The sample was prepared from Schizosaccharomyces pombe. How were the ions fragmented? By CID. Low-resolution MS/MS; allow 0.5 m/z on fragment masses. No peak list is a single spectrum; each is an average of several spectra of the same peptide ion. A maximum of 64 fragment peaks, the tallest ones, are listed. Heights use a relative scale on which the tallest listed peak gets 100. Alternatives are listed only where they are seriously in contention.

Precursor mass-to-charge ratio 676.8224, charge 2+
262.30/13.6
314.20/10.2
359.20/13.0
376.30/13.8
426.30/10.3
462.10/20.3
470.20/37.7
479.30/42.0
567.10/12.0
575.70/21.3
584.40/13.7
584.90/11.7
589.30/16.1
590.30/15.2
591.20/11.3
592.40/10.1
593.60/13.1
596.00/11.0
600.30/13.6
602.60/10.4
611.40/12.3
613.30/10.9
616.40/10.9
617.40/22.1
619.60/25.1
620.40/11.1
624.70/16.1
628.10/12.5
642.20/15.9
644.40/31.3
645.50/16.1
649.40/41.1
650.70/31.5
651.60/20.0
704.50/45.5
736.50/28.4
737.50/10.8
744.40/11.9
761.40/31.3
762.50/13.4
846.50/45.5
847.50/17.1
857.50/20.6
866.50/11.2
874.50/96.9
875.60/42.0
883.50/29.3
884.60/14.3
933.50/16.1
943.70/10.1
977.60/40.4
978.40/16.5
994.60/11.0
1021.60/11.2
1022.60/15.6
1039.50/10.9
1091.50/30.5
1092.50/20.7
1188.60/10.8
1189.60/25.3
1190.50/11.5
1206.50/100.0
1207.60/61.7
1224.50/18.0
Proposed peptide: NAQRFSGLCNDK (prob. 0.99)
Modifications: none; Share of listed intensity explained: 66%; Backbone bonds with an ion: 10 of 11; Residues whose order the peaks leave open: N1-A2
Fragment matches:
- y2, 262.30
- y3, 376.30
- y4, 479.30
- y6, 649.40
- y7, 736.50
- y8, 883.50
- y9, 1039.50
- y10^2+, 584.40
- b3, 314.20
- b4, 470.20
- b5, 617.40
- b6, 704.50
- b7, 761.40
- b8, 874.50
- b9, 977.60
- b10, 1091.50
- b11, 1206.50
- y3-NH3, 359.20
- y8-NH3, 866.50
- y9-H2O, 1021.60
- y9-NH3, 1022.60
- b5-NH3, 600.30
- b7-NH3, 744.40
- b8-NH3, 857.50
- b11-H2O, 1188.60
- b11-NH3, 1189.60
- a5, 589.30
- y7 13C, 737.50
- b7 13C, 762.50
- b8 13C, 875.60
- y8 13C, 884.60
- b9 13C, 978.40
- b10 13C, 1092.50
- b11-NH3 13C, 1190.50
- b11 13C, 1207.60